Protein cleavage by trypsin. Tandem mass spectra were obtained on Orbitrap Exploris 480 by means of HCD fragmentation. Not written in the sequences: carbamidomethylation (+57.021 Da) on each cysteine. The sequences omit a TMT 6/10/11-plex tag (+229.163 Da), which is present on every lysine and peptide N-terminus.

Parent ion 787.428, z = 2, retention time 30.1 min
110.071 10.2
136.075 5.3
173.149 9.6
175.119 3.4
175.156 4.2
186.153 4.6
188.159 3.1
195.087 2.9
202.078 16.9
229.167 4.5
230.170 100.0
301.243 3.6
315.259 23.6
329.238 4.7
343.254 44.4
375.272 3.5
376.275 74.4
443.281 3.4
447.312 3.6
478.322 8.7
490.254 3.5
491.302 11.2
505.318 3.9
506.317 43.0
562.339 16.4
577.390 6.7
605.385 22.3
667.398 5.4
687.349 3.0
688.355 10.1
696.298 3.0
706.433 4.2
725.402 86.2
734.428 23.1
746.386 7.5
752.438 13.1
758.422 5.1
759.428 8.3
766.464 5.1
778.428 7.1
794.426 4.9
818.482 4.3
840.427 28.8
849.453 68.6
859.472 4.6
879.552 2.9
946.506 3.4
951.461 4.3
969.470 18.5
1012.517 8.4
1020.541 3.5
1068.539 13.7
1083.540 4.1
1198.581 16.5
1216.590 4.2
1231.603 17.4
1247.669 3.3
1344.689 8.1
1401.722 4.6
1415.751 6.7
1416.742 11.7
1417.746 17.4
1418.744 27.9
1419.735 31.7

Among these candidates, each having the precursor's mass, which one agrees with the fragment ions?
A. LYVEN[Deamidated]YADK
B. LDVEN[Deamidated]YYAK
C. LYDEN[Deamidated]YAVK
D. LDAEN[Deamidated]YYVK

LYVEN[Deamidated]YADK, labeled A.

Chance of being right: 99%
Assignments: 376.275 y1+ +K, 491.302 y2+ +D, 562.339 y3+ +A, 725.402 y4+ +Y, 840.427 y5+ +N[Deamidated], 969.470 y6+ +E, 1068.539 y7+ +V, 1231.603 y8+ +Y, 343.254 b1+ +L, 506.317 b2+ +Y, 605.385 b3+ +V, 734.428 b4+ +E, 849.453 b5+ +N[Deamidated], 1012.517 b6+ +Y, 1198.581 b8+ +AD, 951.461 y6-H2O+, 315.259 a1+, 478.322 a2+, 577.390 a3+, 706.433 a4+, 778.428 prec-H2O++, 136.075 immonium Y, 230.170 whole tag